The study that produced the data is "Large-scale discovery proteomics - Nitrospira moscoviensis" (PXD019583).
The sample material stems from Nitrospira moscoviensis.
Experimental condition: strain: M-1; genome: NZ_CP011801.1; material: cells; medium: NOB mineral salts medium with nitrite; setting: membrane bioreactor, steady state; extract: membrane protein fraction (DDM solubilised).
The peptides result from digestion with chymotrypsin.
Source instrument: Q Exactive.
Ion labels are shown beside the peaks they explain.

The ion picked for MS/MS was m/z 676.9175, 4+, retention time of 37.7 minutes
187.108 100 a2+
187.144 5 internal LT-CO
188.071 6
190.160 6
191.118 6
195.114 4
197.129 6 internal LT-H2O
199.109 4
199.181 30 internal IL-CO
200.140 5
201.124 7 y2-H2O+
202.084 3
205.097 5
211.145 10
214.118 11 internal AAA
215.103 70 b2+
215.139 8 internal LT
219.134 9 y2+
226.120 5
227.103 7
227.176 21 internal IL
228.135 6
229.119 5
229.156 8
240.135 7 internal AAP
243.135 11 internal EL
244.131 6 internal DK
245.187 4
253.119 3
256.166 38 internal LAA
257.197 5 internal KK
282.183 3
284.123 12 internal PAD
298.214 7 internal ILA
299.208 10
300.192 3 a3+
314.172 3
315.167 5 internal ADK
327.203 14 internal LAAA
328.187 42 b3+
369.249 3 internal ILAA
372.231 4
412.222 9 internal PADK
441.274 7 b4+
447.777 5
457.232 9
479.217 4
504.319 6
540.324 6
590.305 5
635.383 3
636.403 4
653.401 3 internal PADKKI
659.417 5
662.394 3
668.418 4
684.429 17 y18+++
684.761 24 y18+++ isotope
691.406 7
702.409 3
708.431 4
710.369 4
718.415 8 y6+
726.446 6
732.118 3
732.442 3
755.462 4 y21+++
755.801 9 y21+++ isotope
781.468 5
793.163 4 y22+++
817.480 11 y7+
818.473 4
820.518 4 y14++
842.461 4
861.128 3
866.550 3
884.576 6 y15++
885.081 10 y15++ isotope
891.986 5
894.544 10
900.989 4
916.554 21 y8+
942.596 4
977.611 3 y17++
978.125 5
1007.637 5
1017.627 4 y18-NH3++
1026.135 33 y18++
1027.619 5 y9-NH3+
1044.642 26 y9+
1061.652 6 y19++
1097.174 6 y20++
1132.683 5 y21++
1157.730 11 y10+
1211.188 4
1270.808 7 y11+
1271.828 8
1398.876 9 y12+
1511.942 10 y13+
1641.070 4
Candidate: DVILAAAPADKKIQIIKVVRELTSL
Confidence: almost certain, 99%
Molecular formula: C123H218N32O35
Mass error: +5.4 ppm
Matched intensity: 72%
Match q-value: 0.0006
Protein: Multifunctional fusion protein (rplJL, A0A0K2G9H7)
Location: 246-270
Protein's organism: Nitrospira moscoviensis
Measured neutral mass: 2703.641 Da
Stretches of unproven order: D1-V2, A9-D10, R20-T23, S24-L25